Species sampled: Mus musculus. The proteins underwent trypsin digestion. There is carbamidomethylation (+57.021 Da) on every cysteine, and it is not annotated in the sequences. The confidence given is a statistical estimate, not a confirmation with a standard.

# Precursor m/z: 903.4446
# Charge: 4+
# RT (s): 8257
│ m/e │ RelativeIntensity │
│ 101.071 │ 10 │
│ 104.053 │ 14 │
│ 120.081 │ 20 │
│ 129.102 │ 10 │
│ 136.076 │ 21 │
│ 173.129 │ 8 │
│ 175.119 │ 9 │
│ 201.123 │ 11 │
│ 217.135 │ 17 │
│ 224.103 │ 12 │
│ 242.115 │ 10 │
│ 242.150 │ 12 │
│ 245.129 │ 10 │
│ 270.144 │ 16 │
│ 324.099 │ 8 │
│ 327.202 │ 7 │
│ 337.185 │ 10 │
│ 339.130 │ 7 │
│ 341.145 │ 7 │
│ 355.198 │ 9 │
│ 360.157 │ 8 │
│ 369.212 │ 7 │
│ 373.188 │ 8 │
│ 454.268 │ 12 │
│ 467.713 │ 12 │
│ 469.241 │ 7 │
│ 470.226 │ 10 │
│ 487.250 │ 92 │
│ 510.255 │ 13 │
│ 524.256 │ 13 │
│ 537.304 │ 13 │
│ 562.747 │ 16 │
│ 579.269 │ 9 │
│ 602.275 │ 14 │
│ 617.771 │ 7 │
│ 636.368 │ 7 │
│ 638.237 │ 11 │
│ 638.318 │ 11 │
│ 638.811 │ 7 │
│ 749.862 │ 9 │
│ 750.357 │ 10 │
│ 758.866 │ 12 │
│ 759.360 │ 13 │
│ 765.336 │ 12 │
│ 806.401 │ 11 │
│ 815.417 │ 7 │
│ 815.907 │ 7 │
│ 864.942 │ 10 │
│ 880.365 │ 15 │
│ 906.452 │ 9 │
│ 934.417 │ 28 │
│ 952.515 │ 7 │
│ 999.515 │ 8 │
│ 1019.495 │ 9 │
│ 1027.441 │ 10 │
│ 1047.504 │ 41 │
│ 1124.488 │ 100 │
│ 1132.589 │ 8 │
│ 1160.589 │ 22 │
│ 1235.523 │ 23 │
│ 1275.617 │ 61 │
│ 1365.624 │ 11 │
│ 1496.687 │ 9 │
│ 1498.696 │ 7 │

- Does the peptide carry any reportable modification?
  No reportable modification.

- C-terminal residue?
  That is lysine (K).

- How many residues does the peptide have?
  32 residues long.

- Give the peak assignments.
  487.250 (y(4)) | 602.275 (y(5) +D) | 765.336 (y(6) +Y) | 880.365 (y(7) +D) | 1027.441 (y(8) +F) | 1124.488 (y(9) +P) | 562.747 (y(9)++) | 1365.624 (y(11) +LQ) | 1496.687 (y(12) +M) | 324.099 (b(2) +YC) | 579.269 (b(4) +VR) | 934.417 (b(8)) | 467.713 (b(8)++) | 1047.504 (b(9) +I) | 524.256 (b(9)++) | 1160.589 (b(10) +I) | 1275.617 (b(11) +D) | 638.318 (b(11)++) | 758.866 (b(14)++ +PGS) | 815.417 (b(15)++ +I) | 864.942 (b(16)++ +V) | 129.102 (y(1)-H2O) | 469.241 (y(4)-H2O) | 470.226 (y(4)-NH3) | 1235.523 (y(10)-NH3) | 617.771 (y(10)-H2O++) | 1498.696 (b(14)-H2O) | 749.862 (b(14)-H2O++) | 750.357 (b(14)-NH3++) | 806.401 (b(15)-H2O++) | 906.452 (b(17)-H2O++) | 999.515 (b(19)-H2O++) | 1132.589 (a(10)) | 173.129 (internal SI-CO) | 201.123 (internal SI) | 217.135 (internal ML-CO) | 224.103 (internal PGS-H2O) | 242.115 (internal PGS) | 242.150 (internal LQ) | 245.129 (internal ML) | 341.145 (internal PNE) | 355.198 (internal PGSI) | 360.157 (internal PFD) | 373.188 (internal MLQ) | 454.268 (internal PGSIV) | 101.071 (Imm-Q) | 104.053 (Imm-M) | 120.081 (Imm-F) | 136.076 (Imm-Y)

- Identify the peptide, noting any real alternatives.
  1. YCVRPNSGIIDPGSIVTVSVMLQPFDYDPNEK (prob. 99%)